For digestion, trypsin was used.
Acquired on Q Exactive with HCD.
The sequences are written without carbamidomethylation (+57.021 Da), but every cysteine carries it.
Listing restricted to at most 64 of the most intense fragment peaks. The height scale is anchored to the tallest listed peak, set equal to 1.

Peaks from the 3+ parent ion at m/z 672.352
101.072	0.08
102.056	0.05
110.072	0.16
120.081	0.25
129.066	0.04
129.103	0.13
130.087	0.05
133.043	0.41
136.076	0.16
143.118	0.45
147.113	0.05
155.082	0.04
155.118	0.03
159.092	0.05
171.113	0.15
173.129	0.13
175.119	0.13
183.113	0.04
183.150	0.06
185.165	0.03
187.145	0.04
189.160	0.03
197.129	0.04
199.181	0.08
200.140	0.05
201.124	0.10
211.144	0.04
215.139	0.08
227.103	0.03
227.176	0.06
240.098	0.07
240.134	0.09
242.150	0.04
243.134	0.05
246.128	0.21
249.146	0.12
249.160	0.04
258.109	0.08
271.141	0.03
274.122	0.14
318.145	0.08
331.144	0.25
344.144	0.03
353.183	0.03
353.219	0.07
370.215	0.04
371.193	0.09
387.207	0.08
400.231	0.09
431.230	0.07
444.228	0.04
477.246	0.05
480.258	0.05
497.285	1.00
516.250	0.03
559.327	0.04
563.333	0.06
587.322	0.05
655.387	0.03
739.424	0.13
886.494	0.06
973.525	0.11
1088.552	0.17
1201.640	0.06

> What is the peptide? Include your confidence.
GLCLLEQIDSFK(gg)PPQR, probability 99%

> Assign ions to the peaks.
y1 175.119; y3 400.231; y4 497.285; y4^2 249.146; y5 739.424; y5^2 370.215; y6 886.494; y7 973.525; y8 1088.552; y9 1201.640; b2 171.113; b3 331.144; b4 444.228; y4-NH3 480.258; a2 143.118; internal LL-CO 199.181; internal LE-CO 215.139; internal LL 227.176; internal EQ-H2O 240.098; internal QI 242.150; internal LE 243.134; internal LC-CO 246.128; internal EQ 258.109; internal LC 274.122; internal LEQ-H2O 353.183; internal LEQ 371.193; internal LCL 387.207; internal SFK(gg) 477.246; internal CLLE 516.250; Imm-Q 101.072; Imm-E 102.056; Imm-F 120.081; Imm-C(cam) 133.043